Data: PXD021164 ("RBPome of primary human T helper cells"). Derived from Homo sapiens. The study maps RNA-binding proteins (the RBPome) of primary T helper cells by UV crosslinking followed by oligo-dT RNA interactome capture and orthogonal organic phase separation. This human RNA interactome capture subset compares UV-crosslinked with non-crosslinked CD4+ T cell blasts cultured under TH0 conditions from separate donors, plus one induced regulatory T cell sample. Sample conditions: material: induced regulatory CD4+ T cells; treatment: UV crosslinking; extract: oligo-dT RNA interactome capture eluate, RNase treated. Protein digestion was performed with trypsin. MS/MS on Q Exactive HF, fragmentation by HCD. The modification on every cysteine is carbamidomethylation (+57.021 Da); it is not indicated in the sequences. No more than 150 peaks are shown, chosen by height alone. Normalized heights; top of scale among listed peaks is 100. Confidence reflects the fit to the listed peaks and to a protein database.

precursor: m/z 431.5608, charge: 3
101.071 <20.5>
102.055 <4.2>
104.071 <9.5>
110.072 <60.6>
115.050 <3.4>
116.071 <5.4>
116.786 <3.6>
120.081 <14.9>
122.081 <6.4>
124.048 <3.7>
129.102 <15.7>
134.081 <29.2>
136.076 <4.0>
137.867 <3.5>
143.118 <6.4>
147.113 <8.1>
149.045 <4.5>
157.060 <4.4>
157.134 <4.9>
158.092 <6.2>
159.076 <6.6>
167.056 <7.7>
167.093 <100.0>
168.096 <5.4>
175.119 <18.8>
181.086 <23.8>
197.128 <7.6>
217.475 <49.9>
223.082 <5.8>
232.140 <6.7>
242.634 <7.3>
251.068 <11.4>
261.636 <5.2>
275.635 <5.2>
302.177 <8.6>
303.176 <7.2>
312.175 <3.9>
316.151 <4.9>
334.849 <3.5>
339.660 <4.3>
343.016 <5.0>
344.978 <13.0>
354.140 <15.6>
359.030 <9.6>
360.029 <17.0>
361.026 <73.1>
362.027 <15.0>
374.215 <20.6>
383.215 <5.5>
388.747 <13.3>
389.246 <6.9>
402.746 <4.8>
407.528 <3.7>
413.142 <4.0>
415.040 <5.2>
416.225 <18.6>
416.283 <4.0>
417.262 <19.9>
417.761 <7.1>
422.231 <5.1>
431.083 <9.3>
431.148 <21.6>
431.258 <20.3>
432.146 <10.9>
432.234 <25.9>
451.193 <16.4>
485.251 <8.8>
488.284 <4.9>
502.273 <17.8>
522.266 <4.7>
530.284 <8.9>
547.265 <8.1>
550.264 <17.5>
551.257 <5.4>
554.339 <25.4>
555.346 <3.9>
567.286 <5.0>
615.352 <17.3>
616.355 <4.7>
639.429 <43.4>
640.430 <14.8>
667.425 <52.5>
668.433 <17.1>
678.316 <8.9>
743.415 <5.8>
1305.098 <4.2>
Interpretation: HTDPVQLQAAGR (confidence 0.99)
PTMs: none; Elemental formula: C54H89N19O18; Precursor mass error: -2.1 ppm; Share of listed intensity explained: 23%; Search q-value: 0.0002; From protein: GRB2-related adapter protein 2 (GRAP2, O75791)
Annotation:
110.072,imm(H)
374.215,y4
101.071,imm(Q)
175.119,y1
502.273,y5
550.264,b5
615.352,y6
451.193,b4
354.140,b3
678.316,b6
485.251,y5-NH3
303.176,y3
232.140,y2
158.092,y1-NH3
743.415,y7
275.635,b5 2+
616.355,y6 iso1
522.266,b10-H2O 2+
339.660,b6 2+